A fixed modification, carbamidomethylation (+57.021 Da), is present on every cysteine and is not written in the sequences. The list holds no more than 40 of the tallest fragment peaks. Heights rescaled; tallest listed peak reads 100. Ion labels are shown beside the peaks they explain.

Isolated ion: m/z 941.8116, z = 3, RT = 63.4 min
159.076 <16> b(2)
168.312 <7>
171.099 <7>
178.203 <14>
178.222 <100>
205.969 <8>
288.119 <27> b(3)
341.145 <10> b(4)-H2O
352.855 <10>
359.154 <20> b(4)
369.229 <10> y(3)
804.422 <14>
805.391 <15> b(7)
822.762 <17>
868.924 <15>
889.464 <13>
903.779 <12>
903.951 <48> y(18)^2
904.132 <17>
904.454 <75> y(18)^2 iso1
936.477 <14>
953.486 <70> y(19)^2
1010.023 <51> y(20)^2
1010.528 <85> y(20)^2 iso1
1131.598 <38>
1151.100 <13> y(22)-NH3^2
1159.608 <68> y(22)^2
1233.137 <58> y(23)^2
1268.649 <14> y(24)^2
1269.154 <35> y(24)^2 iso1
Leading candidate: SAEAFGK(+114.04)IVAERPGTNSTGPAPMAPPR
Confidence: highly likely
Not ruled out: none found
PTMs: a diglycine remnant of ubiquitin on K7 | Error: -0.1 ppm | Intensity explained: 68% | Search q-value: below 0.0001 | Protein's organism: Homo sapiens | Observed mass: 2822.413 Da | Stretches of unproven order: S1-A2, G6-K7, A10-A24, P25-R27

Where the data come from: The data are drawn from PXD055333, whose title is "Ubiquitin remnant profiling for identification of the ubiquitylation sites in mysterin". Sample species: Homo sapiens. Sample details: strain: HEK293T; material: cells; genotype: mysterin RING finger and ATPase mutant (H4014N/K2426A/K2775A) overexpression; extract: K-ε-GG ubiquitin remnant peptide enrichment. The digest was prepared with trypsin. The instrument in this experiment was Orbitrap Fusion Lumos; ions were fragmented by HCD.